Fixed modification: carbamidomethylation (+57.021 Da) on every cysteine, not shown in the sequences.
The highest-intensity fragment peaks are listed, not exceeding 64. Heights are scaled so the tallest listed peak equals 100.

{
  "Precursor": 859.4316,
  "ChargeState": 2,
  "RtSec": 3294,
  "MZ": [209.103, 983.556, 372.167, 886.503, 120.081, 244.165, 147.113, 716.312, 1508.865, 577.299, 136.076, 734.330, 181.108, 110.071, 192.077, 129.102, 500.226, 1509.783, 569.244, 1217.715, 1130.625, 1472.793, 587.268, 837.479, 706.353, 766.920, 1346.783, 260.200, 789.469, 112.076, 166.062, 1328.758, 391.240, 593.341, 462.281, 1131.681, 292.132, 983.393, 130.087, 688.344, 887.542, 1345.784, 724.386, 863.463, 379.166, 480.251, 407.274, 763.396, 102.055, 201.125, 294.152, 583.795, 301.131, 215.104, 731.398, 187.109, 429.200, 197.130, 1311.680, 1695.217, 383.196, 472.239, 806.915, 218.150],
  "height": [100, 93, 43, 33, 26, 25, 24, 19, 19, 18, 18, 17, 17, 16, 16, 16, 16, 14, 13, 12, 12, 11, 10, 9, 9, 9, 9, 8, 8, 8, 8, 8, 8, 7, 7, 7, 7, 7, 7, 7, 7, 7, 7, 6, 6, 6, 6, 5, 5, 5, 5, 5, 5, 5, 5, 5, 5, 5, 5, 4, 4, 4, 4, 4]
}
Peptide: AHYQSFPPPVADFIK selected as M+1
Certainty: fairly high, 90%
Runners-up: none
Elemental formula: C83H117N19O21 | Calculated monoisotopic mass: 1715.8671 Da | Bond coverage: 8 of 14 | Measured neutral mass: 1716.849 Da (M+1 peak)
Labelled peaks:
110.071,imm(H)
120.081,imm(F)
129.102,y1-H2O+
130.087,y1-NH3+
136.076,imm(Y)
147.113,y1+
181.108,a2+
197.130,int PV
209.103,b2+
260.200,y2+
292.132,int YQ
301.131,int HY
372.167,b3+
500.226,b4+
569.244,b5-H2O+
577.299,int PPPVAD
716.312,b6-H2O+
734.330,b6+
886.503,y8+
983.556,y9+
1130.625,y10+

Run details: The sample was obtained from Homo sapiens. Cleaved with trypsin. MS/MS fragmentation: HCD.